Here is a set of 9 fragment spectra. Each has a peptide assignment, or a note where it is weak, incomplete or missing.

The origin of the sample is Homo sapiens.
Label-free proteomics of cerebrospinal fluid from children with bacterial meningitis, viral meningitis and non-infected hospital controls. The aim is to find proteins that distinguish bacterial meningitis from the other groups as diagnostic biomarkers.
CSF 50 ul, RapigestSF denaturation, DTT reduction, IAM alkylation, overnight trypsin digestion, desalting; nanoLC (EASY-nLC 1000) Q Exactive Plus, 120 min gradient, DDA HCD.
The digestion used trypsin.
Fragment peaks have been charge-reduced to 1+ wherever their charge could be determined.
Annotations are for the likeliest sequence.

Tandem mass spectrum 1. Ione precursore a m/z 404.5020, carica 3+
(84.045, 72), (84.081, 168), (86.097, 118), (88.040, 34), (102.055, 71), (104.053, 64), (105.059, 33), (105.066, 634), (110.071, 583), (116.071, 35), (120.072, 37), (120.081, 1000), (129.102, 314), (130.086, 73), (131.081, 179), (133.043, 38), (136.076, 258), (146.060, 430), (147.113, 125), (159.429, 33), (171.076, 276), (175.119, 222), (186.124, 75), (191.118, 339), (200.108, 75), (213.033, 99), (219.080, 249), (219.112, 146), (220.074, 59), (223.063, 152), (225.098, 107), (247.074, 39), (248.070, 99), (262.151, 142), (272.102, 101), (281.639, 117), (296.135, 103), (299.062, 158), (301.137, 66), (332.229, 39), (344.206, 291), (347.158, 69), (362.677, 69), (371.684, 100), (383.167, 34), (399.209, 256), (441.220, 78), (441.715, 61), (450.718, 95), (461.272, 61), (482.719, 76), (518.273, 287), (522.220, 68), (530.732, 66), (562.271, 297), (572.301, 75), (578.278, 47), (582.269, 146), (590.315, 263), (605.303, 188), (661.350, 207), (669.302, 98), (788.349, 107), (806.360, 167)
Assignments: 175.12: y1 +R, 582.27: y4 +PYM(ox), 669.30: y5 +S, 806.36: y6 +H, 482.72: y8(2+) +GT, 248.07: b2 +SC(cam), 272.10: b5(2+) +GTH, 518.27: y4-CH4SO, 605.30: y5-CH4SO, 788.35: y6-H2O, 450.72: y8-CH4SO(2+), 220.07: a2, 383.17: p-CH4SO(3+), 104.05: immonium M, 110.07: immonium H, 133.04: immonium C(cam), 136.08: immonium Y
Interpretation: SC(cam)GTHSPYM(ox)R, 60%; else SC(cam)GTHSP(ox)YMR, 5%; else another sequence or form, 35%
The fragments leave the site open.
Measured neutral mass: 1210.484 Da

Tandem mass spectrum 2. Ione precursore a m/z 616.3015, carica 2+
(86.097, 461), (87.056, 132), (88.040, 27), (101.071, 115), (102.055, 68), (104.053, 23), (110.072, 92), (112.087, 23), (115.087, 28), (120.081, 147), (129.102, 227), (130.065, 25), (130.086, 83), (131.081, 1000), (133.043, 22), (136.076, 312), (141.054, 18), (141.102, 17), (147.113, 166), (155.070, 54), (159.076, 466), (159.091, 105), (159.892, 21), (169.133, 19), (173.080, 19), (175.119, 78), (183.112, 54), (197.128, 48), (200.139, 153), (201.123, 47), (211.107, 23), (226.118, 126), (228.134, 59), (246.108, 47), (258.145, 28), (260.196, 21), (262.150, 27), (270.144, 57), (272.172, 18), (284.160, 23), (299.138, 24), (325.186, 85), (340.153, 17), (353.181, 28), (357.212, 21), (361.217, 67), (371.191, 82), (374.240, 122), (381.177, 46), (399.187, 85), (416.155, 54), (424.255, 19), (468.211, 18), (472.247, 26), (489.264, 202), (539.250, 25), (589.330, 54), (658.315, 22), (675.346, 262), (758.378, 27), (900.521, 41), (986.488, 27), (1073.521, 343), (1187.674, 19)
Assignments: 147.11: y1 +K, 260.20: y2 +L, 374.24: y3 +N, 489.26: y4 +D, 675.35: y5 +W, 758.38: y6 +T(-h2o), 986.49: y8 +DL, 1073.52: y9 +S, 159.08: b2 +SA, 246.11: b3 +S, 129.10: y1-H2O, 130.09: y1-NH3, 357.21: y3-NH3, 472.25: y4-NH3, 658.32: y5-NH3, 539.25: b6-H2O, 131.08: a2, 169.13: internal LT(-h2o)-CO, 197.13: internal LT(-h2o), 200.14: internal NL-CO, 228.13: internal NL, 399.19: internal SDLT(-h2o), 416.16: internal WDN, 86.10: immonium L/I, 87.06: immonium N, 88.04: immonium D, 159.09: immonium W
Interpretation: SASDLT(-h2o)WDNLK, 55%; else SASD(-h2o)LTWDNLK, 30%
The fragments leave the site open.
Measured neutral mass: 1230.588 Da

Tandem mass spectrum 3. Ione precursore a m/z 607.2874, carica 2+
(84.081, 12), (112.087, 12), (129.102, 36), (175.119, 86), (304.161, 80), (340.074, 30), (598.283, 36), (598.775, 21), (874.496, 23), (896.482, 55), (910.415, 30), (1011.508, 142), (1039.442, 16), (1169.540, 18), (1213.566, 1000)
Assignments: 175.12: y1 +R, 304.16: y2 +E, 874.50: y7, 1011.51: y8 +D(na), 340.07: b3 +SDD(na), 910.42: b8, 1039.44: b9 +E, 598.28: p-H2O(2+), 598.78: p-NH3(2+), 1213.57: p, 84.08: immonium K-NH3, 112.09: immonium R-NH3
Interpretation: SDDKVTLEER, carrying a sodium ion in place of a proton (+21.982 Da) at an undetermined site, 40%; else another sequence or form, 60%
Measured neutral mass: 1212.560 Da

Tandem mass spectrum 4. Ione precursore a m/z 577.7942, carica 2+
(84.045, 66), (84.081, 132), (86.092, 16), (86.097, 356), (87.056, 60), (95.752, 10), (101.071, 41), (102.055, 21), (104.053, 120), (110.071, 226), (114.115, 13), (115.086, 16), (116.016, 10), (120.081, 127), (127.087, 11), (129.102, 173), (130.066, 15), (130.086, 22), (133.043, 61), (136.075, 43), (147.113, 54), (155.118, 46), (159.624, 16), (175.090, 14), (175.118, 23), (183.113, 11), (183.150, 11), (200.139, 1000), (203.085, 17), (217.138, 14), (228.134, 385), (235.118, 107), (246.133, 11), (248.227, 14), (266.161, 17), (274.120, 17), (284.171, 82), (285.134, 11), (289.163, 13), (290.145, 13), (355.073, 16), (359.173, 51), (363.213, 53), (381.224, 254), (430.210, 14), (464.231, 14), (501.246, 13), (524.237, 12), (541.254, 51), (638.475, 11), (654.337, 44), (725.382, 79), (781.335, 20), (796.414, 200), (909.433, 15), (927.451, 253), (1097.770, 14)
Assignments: 147.11: y1 +K, 284.17: y2 +H, 381.22: y3 +P, 541.25: y4 +C(cam), 654.34: y5 +L, 725.38: y6 +A, 796.41: y7 +A, 927.45: y8 +M, 464.23: y8(2+), 228.13: b2 +(cam)-GL, 359.17: b3 +M, 430.21: b4 +A, 501.25: b5 +A, 129.10: y1-H2O, 130.09: y1-NH3, 266.16: y2-H2O, 363.21: y3-H2O, 87.06: a1, 200.14: a2, 175.09: internal MA-CO, 203.09: internal MA, 235.12: internal PH, 274.12: internal LC(cam), 84.08: immonium K-NH3, 86.10: immonium L/I, 104.05: immonium M, 110.07: immonium H, 133.04: immonium C(cam)
Interpretation: (cam)-GLMAALC(cam)PHK, 65%; else another sequence or form, 35%
Measured neutral mass: 1153.574 Da

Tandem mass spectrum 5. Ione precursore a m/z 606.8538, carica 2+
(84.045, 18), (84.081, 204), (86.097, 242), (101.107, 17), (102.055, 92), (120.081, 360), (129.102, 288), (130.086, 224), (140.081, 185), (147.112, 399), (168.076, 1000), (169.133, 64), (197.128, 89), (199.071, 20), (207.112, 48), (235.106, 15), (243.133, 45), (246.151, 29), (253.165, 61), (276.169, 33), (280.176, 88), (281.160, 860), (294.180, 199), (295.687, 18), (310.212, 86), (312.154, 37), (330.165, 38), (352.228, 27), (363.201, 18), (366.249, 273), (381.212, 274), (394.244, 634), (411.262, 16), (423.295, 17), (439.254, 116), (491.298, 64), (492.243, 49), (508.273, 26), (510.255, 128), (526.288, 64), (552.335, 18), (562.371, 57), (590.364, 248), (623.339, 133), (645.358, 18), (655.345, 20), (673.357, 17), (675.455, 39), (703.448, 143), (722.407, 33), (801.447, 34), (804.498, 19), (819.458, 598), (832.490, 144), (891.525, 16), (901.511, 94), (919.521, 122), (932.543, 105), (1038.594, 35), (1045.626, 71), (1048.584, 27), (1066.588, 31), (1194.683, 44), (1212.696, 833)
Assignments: no ion series assigned
Interpretation: no confident match
Measured neutral mass: 1211.693 Da

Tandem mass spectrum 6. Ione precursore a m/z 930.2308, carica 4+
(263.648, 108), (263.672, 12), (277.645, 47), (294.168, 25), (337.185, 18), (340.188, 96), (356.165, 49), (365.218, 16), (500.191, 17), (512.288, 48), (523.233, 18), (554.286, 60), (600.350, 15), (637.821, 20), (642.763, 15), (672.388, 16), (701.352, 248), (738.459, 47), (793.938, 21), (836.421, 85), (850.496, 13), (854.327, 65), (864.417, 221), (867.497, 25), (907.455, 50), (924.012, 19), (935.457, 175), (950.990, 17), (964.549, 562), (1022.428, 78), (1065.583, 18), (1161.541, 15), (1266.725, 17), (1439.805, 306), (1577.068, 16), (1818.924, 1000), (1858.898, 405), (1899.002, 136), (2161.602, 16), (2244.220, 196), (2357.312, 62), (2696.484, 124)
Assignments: 1439.81: y12, 793.94: y13(2+) +F, 850.50: y14(2+) +L, 924.01: y15(2+) +F, 1065.58: y18(2+) +PSV, 2244.22: y20 +GG, 2357.31: y21 +L, 2696.48: y24 +PEL, 500.19: b4, 854.33: b7 +PPC(cam), 1022.43: b9 +PA, 964.55: y16-H2O(2+), 340.19: internal PEL, 523.23: internal PPC(cam)PA
Interpretation: THTC(cam)PPC(cam)PAPELLGGPSVFLFPPKPK(cam)DTLMISR, 15%; else THTC(cam)PPC(cam)PAPELLGGPSVFLFPPK(cam)PKDTLMISR, 15%; else THTC(cam)PPC(cam)PAPELLGGPSVFLFPPKPKDTLM(cam)ISR, 5%; else another sequence or form, 65%
The fragments leave the site open.
Measured neutral mass: 3716.894 Da

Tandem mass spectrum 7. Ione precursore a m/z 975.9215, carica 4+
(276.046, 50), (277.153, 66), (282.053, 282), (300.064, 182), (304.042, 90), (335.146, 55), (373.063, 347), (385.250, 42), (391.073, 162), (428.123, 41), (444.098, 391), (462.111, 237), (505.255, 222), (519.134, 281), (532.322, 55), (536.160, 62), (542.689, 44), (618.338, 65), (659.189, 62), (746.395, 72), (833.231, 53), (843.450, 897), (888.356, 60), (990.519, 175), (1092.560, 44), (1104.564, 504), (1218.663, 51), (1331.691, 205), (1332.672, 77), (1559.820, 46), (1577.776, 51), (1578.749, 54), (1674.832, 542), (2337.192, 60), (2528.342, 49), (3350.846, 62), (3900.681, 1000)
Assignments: 335.15: y2 +C(cam)R, 505.26: y4 +GL, 618.34: y5 +L, 746.40: y6 +Q, 843.45: y7 +P, 990.52: y8 +F, 1104.56: y9 +N, 1331.69: y11 +NI, 304.04: b2 +C(pyrocam)C(cam), 391.07: b3 +S, 462.11: b4 +A, 519.13: b5 +G, 373.06: b3-H2O, 444.10: b4-H2O, 833.23: b8-H2O, 276.05: a2, 3900.68: p
Interpretation: C(pyrocam)C(cam)SAGC(cam)ATFC(cam)SLPNDKEGSC(cam)PQVNINFPQLGLC(cam)R, 40%; else another sequence or form, 60%
Measured neutral mass: 3899.657 Da

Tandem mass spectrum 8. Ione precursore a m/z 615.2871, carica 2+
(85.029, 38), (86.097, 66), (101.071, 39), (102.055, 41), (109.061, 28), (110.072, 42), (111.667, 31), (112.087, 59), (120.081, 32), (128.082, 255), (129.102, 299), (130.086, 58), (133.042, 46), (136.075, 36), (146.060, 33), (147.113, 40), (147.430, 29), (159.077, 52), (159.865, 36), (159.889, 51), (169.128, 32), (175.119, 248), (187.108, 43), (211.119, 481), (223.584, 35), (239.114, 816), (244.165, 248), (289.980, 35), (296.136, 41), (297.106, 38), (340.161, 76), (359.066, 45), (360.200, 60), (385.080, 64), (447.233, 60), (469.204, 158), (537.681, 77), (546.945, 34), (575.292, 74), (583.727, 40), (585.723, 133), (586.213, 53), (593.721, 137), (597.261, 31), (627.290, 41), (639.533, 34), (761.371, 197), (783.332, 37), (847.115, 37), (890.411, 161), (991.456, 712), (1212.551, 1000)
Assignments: no ion series assigned
Interpretation: no peptide assigned
Measured neutral mass: 1228.560 Da

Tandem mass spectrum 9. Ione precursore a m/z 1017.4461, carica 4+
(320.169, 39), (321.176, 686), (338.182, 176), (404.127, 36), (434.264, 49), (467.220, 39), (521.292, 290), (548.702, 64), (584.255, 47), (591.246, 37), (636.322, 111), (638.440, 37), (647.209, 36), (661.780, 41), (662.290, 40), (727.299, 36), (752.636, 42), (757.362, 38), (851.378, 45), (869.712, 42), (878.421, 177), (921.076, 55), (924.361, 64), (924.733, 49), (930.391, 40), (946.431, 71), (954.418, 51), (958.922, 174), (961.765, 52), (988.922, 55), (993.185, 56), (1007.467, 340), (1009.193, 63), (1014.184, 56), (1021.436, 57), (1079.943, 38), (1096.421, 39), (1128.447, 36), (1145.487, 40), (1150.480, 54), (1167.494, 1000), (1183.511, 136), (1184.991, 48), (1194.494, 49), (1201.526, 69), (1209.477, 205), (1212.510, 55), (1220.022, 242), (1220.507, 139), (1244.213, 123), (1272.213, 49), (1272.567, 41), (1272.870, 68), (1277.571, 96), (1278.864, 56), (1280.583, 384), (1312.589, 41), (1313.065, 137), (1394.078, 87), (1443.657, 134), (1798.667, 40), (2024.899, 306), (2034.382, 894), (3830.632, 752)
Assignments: 321.18: y3 +SSK, 434.26: y4 +I, 521.29: y5 +S, 636.32: y6 +D, 878.42: y8 +NQ, 1007.47: y9 +E, 1167.49: y10 +C(cam), 584.26: y10(2+), 1280.58: y11 +I, 1443.66: y12 +Y, 757.36: y19(3+), 3830.63: y32, 1277.57: y32(3+), 338.18: b3 +VHT, 467.22: b4 +E, 924.36: b7 +C(cam)C(cam)H, 548.70: b9(2+) +GD, 1209.48: b10 +L, 661.78: b11(2+) +L, 1220.02: b21(2+), 1312.59: b22(2+) +K(cam), 1394.08: b23(2+) +Y, 1150.48: y10-NH3, 320.17: b3-H2O, 404.13: internal C(cam)EN
Interpretation: VHTEC(cam)C(cam)HGDLLEC(cam)ADDRADLAK(cam)YIC(cam)ENQDSISSK, 60%; else another sequence or form, 40%
Measured neutral mass: 4065.755 Da